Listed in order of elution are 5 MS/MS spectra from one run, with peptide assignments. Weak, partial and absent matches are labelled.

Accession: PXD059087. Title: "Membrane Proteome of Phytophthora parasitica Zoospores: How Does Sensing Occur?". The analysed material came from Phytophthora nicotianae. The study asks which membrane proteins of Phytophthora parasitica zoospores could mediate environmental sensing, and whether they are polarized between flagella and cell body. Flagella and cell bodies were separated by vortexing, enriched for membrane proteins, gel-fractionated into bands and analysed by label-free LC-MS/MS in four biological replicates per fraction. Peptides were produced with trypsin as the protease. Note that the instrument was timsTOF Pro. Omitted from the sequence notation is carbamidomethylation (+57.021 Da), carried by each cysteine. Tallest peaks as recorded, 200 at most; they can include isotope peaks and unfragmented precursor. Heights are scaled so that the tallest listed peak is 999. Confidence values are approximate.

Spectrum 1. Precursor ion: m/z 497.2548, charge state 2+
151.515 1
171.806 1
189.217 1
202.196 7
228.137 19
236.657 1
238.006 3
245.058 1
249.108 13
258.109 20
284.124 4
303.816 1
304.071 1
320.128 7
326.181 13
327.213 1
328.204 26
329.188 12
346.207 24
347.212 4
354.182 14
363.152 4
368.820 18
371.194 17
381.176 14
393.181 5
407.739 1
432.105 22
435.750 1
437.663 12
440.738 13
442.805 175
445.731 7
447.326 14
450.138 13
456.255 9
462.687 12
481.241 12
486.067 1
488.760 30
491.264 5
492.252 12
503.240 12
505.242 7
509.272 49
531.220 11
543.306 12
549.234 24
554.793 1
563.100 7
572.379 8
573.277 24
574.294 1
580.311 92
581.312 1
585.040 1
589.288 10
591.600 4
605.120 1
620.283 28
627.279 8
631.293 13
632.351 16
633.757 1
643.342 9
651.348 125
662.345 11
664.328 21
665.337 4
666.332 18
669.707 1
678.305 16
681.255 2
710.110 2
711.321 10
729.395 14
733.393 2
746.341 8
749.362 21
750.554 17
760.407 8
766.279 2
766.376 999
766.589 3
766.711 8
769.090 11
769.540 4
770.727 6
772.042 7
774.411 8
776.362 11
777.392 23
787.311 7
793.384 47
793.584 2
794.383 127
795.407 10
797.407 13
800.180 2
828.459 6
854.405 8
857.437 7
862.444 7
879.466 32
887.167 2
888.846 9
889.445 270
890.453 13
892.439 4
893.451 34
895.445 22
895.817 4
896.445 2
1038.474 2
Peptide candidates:
  NIDAAYQAK [very high]
PTMs: none
Matched intensity: 50%
Neutral mass: 992.495 Da
Peak identities:
- 346.207: y3
- 509.272: y4
- 580.311: y5
- 651.348: y6
- 326.181: y6++
- 766.376: y7
- 879.466: y8
- 228.137: b2
- 776.362: b7
- 329.188: y3-NH3
- 491.264: y4-H2O
- 492.252: y4-NH3
- 749.362: y7-NH3
- 862.444: y8-NH3
- 258.109: internal DAA
- 371.194: internal IDAA
- 347.212: y3 iso1
- 581.312: y5 iso1

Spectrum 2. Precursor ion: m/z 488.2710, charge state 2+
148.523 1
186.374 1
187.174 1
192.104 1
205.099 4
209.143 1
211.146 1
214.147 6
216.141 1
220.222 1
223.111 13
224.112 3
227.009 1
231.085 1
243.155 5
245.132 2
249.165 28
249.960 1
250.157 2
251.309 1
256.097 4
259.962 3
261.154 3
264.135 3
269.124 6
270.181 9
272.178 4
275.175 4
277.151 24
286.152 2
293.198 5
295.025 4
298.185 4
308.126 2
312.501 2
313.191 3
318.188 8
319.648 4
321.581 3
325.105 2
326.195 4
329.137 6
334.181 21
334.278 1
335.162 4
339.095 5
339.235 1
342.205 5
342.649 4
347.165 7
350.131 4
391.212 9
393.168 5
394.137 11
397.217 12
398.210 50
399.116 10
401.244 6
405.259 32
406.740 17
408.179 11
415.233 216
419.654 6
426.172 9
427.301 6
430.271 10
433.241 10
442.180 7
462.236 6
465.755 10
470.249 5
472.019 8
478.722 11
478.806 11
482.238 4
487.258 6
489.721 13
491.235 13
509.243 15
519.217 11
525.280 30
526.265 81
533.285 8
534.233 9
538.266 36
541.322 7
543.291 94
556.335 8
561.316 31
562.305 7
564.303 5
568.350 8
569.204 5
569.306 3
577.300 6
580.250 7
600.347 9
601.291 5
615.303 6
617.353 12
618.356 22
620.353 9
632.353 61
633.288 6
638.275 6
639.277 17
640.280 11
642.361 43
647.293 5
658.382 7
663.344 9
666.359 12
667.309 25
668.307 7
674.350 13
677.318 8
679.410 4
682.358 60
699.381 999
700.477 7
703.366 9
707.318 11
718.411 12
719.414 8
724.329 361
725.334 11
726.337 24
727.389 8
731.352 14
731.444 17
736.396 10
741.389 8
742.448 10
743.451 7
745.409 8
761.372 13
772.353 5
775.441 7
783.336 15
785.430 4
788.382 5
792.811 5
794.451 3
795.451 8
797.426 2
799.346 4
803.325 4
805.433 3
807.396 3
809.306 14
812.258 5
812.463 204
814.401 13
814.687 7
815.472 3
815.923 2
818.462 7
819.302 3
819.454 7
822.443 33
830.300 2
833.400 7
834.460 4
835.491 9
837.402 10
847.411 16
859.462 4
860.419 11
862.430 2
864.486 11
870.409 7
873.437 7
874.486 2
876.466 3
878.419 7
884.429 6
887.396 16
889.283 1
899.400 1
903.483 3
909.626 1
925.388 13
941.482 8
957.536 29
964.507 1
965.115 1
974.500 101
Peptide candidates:
  YLGVQPGNK [very high]
PTMs: none
Matched intensity: 52%
Neutral mass: 974.527 Da
Peak identities:
- 261.154: y2
- 415.233: y4
- 543.291: y5
- 642.361: y6
- 699.381: y7
- 812.463: y8
- 406.740: y8++
- 277.151: b2
- 334.181: b3
- 433.241: b4
- 561.316: b5
- 398.210: y4-NH3
- 526.265: y5-NH3
- 682.358: y7-NH3
- 795.451: y8-NH3
- 249.165: a2
- 269.124: internal PGN
- 270.181: internal LGV

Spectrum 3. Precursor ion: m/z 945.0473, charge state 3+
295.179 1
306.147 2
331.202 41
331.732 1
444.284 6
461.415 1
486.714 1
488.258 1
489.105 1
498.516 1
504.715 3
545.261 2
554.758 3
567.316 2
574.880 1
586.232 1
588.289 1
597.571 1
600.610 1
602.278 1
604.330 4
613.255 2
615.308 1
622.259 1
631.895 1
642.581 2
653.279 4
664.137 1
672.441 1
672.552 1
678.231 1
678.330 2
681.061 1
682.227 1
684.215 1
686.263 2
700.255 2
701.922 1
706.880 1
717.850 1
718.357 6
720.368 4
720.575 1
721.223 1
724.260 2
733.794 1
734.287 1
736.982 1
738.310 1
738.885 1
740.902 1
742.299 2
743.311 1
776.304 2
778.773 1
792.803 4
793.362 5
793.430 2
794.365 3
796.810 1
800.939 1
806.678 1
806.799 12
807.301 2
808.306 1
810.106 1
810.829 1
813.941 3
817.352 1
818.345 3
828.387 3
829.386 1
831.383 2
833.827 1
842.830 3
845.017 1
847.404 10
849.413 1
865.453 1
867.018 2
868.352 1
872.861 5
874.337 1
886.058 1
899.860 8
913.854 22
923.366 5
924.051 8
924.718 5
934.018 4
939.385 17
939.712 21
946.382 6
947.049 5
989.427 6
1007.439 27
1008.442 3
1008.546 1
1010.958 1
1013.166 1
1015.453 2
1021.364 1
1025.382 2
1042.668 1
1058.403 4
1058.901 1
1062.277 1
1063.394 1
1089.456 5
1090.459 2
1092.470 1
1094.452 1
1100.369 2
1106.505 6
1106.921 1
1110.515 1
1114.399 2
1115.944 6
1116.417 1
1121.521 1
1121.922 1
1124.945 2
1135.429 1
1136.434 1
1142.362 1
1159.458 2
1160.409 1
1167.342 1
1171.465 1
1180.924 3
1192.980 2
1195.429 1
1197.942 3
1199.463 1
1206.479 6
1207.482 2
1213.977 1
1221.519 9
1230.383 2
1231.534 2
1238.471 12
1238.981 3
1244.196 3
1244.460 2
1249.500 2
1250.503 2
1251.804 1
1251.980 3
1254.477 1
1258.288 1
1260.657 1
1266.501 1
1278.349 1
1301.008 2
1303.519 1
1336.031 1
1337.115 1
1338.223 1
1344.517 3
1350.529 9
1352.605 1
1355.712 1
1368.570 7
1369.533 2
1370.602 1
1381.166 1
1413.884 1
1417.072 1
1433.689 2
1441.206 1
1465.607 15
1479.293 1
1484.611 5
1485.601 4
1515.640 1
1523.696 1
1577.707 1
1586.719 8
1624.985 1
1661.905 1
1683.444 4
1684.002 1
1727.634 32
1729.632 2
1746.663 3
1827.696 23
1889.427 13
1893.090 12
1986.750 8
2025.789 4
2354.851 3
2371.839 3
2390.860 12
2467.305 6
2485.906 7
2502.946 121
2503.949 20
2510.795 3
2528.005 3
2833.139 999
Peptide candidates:
  YAATGHDTGNTCTDM(ox)DVCENCLPSK [low]
Neutral mass: 2832.120 Da
Peak identities:
- 331.202: y3
- 444.284: y4
- 718.357: y6
- 847.404: y7
- 1007.439: y8
- 1106.505: y9
- 1221.519: y10
- 1368.570: y11
- 742.299: y12++
- 923.366: y15++
- 1213.977: y21++
- 2528.005: y22
- 867.018: y23+++
- 306.147: b3
- 817.352: b8
- 1089.456: b11
- 1249.500: b12
- 1350.529: b13
- 806.799: b15++
- 1727.634: b16
- 913.854: b17++
- 1986.750: b18
- 1058.403: b19++
- 1195.429: b21++
- 2502.946: b22
- 1251.980: b22++
- 989.427: y8-H2O
- 1465.607: y12-H2O
- 733.794: y12-NH3++
- 1827.696: y15-H2O
- 1106.921: b20-NH3++
- 2371.839: b21-H2O
- 2485.906: b22-NH3
- 939.385: prec-NH3+++
- 1417.072: prec++
- 2833.139: prec
- 807.301: b15++ iso1
- 939.712: prec-NH3+++ iso1
- 1008.442: y8 iso1
- 1058.901: b19++ iso1
- 1090.459: b11 iso1
- 1250.503: b12 iso1
- 2503.949: b22 iso1

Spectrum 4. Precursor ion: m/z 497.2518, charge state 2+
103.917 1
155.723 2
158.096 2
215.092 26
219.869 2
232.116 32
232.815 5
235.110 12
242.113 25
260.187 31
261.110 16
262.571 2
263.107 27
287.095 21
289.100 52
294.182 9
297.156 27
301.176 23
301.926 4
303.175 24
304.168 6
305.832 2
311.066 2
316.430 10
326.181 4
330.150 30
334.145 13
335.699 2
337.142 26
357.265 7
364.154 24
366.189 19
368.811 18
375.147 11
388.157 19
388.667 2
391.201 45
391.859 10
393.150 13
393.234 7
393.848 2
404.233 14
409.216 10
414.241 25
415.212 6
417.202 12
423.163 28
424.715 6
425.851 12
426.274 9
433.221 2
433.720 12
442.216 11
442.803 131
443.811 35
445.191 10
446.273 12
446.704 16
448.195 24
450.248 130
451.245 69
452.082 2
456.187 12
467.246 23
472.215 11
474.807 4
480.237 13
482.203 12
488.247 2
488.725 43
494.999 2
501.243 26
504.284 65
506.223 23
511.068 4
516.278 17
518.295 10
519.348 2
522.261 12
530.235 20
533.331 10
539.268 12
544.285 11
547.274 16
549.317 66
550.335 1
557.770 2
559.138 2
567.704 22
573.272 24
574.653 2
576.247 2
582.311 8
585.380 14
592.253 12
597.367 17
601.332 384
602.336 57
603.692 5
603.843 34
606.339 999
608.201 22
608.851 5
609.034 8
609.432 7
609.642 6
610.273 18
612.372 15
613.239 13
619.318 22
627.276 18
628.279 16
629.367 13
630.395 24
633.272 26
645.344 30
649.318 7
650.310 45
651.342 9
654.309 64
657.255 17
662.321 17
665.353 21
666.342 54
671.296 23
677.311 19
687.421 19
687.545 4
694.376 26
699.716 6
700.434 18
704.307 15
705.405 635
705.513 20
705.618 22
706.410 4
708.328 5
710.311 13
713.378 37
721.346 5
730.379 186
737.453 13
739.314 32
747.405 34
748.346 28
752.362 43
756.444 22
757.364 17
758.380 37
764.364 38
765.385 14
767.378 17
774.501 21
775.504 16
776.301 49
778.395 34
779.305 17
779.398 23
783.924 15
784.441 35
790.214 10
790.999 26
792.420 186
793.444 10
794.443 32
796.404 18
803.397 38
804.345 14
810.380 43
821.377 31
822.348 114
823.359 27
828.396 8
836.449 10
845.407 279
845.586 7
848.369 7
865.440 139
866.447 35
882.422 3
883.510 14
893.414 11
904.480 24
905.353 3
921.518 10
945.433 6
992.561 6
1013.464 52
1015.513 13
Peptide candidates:
  GACVGVFQR [very high]
PTMs: only the fixed ones
Matched intensity: 32%
Neutral mass: 992.489 Da
Peak identities:
- 450.248: y3
- 549.317: y4
- 606.339: y5
- 705.405: y6
- 865.440: y7
- 433.221: y7++
- 289.100: b3
- 445.191: b5
- 488.247: prec-H2O++
- 304.168: internal GVF
- 706.410: y6 iso1
- 866.447: y7 iso1

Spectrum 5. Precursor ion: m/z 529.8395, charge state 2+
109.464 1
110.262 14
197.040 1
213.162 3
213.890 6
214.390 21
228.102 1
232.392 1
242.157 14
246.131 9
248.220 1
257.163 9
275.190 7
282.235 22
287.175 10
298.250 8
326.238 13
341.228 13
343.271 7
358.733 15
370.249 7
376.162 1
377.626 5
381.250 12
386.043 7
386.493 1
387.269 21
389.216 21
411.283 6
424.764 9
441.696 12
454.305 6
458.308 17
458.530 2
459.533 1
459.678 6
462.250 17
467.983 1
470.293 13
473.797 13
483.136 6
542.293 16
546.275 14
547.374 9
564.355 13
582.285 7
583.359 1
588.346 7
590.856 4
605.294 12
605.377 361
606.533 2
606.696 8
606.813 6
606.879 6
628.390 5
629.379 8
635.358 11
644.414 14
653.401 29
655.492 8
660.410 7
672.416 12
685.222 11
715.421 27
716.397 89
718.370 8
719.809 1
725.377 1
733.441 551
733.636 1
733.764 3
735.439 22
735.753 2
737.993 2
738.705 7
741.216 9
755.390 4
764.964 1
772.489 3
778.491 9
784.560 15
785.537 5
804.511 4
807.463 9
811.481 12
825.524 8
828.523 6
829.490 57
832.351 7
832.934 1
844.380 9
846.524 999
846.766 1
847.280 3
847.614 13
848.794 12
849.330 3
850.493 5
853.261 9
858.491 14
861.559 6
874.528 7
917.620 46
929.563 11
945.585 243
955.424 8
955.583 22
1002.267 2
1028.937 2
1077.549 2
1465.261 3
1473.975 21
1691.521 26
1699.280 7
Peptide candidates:
  IVLQFALVR [very high]
PTMs: none
Matched intensity: 74%
Neutral mass: 1057.664 Da
Peak identities:
- 387.269: y3
- 458.308: y4
- 605.377: y5
- 733.441: y6
- 846.524: y7
- 945.585: y8
- 213.162: b2
- 326.238: b3
- 454.305: b4
- 672.416: b6
- 257.163: y2-NH3
- 370.249: y3-NH3
- 588.346: y5-NH3
- 716.397: y6-NH3
- 829.490: y7-NH3
- 583.359: b5-H2O
- 298.250: a3
- 644.414: a6
- 389.216: internal LQF